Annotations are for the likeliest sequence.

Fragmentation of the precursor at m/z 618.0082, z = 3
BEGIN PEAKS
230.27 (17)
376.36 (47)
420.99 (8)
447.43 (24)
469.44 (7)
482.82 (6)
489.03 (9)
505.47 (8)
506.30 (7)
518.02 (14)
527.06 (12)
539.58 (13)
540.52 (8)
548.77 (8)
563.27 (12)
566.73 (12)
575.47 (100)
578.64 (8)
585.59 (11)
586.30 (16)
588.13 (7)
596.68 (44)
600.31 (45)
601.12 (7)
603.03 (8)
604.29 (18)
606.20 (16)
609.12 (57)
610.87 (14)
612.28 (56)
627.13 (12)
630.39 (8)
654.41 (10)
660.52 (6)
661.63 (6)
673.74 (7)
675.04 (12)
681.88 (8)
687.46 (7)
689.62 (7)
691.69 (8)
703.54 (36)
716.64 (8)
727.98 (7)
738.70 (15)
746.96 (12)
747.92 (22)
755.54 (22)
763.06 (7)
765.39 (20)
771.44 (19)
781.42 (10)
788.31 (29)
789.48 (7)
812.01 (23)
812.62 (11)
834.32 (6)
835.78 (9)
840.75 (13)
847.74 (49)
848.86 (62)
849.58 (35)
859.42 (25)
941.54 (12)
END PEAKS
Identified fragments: y1 +K(+229.16) at 376.36, y2 +E at 505.47, y3 +V at 604.29, y4 +V at 703.54, y5²⁺ +D(+21.98) at 420.99, y8²⁺ +LGN at 563.27, y9²⁺ +Q at 627.13, y10²⁺ +E at 691.69, y11²⁺ +Q at 755.54, b3 +(+229.16)-LQE at 600.31, b8²⁺ at 575.47, y3-H2O at 586.30, precursor-H2O³⁺ at 612.28, b3 13C at 601.12
Proposed peptide: (+229.16)-LQEQLGNDVVEK(+229.16) and a sodium ion in place of a proton (+21.982 Da), position not fixed by the fragments
Estimated probability: 0.90
Protein: Phosphomannomutase 2 (Pmm2, Q9Z2M7)
Location: 48-59
Measured neutral mass: 1851.003 Da

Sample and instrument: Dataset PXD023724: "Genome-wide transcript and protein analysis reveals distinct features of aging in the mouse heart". The sample derives from Mus musculus. Whole hearts lysed in SDS buffer, reduced/alkylated, methanol/chloroform precipitated, Lys-C/trypsin digested, TMT 10-plex labelled, basic reversed-phase fractionated into 24 fractions, LC-MS/MS on Orbitrap Fusion. Sample conditions: strain: Diversity Outbred; material: heart; mixed in run: 10 mice of ages 6, 12 and 18 months, both sexes. The sample was digested using trypsin. The spectra come from Orbitrap Fusion, and fragmentation was by CID. Fragment m/z values are accurate only to about 0.5.